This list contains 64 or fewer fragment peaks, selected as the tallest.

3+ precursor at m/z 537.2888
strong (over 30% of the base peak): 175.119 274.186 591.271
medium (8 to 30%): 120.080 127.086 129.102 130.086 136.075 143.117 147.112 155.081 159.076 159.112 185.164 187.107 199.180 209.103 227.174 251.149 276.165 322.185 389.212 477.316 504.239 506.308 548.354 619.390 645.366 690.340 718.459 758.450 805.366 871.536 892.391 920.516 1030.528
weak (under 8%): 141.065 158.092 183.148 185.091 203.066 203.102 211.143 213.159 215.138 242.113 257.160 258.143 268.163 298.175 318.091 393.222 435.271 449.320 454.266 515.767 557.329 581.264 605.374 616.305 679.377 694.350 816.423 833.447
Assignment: ILLHAAVSDVSDDVR, 99%
Modifications: none
Formula: C69H116N20O24
Calculated monoisotopic mass: 1608.8471 Da
Error: -1.6 ppm
Matched intensity: 58%
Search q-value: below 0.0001
Source protein: Regulatory proteasome non-atpase subunit 2 (RPN2, B7FVL7)
Order not shown by the fragments: L3-H4
Marked peaks: 158.092 is y1-NH3 | 159.112 is int(VS-CO) | 175.119 is y1 | 187.107 is int(VS) | 199.180 is a2 | 203.066 is int(SD) | 209.103 is int(HA) | 227.174 is b2 | 251.149 is int(LH) | 257.160 is y2-NH3 | 258.143 is int(AVS) | 274.186 is y2 | 318.091 is int(SDD) | 322.185 is int(LHA) | 389.212 is y3 | 393.222 is int(LHAA) | 435.271 is int(LLHA) | 449.320 is a4 | 477.316 is b4 | 504.239 is y4 | 548.354 is b5 | 591.271 is y5 | 619.390 is b6 | 690.340 is y6 | 718.459 is b7 | 805.366 is y7 | 892.391 is y8 | 920.516 is b9

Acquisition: The sample was sourced from Phaeodactylum tricornutum. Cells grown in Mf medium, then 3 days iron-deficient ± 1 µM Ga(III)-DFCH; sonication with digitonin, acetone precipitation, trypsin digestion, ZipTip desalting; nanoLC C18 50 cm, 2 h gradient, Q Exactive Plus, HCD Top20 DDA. Sample conditions: material: cells. Protease: trypsin. Instrument for these spectra: Q Exactive Plus.